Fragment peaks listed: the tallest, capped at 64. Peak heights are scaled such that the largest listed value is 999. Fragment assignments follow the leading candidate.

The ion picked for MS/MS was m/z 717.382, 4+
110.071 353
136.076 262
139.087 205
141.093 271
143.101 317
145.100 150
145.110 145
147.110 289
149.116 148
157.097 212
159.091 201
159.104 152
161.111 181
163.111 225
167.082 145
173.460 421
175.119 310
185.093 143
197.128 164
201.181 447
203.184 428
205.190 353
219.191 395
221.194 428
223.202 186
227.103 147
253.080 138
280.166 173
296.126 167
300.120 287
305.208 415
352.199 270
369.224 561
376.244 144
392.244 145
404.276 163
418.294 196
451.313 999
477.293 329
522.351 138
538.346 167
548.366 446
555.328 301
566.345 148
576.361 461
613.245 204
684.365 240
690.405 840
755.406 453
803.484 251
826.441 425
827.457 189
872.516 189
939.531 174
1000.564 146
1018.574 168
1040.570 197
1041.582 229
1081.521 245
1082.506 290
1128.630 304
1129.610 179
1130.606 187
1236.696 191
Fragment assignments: 175.119 y1; 369.224 y3; 555.328 y5; 684.365 y6; 755.406 y7; 826.441 y8; 939.531 y9; 1040.570 y10; 1236.696 y12; 477.293 b2; 576.361 b3; 690.405 b4; 803.484 b5; 1018.574 b7; 352.199 y3-17; 872.516 b6-18; 1000.564 b7-18; 548.366 a3; 300.120 int(PSD); 613.245 int(PSEPSD); 1041.582 y10 isotope
Candidate peptides: {"[+304.2054]-TAVNISQPSEPSDPVTIAAESVPPR": "secure, 99%"}
PTMs: an iTRAQ 8-plex tag on the N-terminus
Elemental formula: C117[13C]7H204N33[15N]O43
Theoretical neutral mass: 2865.5027 Da
Intensity explained: 38%
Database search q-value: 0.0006
Precursor neutral mass: 2865.499 Da

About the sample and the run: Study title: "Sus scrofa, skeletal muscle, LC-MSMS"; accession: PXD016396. Organism of origin: Sus scrofa domesticus. Recorded for this sample: run type: fraction series; strain: Duroc x Landrace x Large White crossbred; material: longissimus dorsi skeletal muscle; multiplexed diets: control (1.31% lysine), lysine deficiency (0.83% lysine), lysine rescue, pooled reference; fraction: 14. The digest was prepared with trypsin. These are HCD spectra acquired on Orbitrap Fusion.